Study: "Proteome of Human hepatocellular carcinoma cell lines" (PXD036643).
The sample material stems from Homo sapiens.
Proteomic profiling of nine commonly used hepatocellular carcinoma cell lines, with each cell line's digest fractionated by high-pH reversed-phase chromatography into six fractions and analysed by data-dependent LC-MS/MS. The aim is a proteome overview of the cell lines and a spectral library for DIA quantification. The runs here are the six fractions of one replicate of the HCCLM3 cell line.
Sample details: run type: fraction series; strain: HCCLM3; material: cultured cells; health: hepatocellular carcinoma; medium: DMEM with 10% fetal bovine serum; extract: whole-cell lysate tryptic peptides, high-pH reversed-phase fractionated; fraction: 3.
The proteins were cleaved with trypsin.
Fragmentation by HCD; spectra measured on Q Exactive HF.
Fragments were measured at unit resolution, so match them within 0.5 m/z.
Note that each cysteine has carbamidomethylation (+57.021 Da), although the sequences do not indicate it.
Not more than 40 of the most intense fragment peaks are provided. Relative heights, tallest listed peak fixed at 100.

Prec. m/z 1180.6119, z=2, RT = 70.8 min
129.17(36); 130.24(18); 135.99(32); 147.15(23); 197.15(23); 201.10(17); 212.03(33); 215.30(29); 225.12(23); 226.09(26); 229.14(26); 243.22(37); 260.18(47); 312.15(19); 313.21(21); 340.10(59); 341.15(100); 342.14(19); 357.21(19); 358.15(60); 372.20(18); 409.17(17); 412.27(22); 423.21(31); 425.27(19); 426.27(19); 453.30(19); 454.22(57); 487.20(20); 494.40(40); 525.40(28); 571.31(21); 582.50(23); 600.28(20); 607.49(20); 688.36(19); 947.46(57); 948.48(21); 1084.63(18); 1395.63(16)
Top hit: ELDLEENKLESLPNEIAYLK
P(correct): 0.99
Mods: none; Intensity explained: 50%; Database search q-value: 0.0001; Protein: Leucine-rich repeat protein SHOC-2 (SHOC2, Q9UQ13)
Assignments: 129.17 y1-H2O, 135.99 Y immonium, 147.15 y1, 225.12 b2-H2O, 226.09 b2-NH3, 243.22 b2, 260.18 y2, 340.10 b3-H2O, 358.15 b3, 423.21 y3, 453.30 b4-H2O, 494.40 y4, 600.28 b5, 607.49 y5 or b10++, 947.46 y8, 948.48 y8 13C, 1084.63 b9, 1395.63 b12-H2O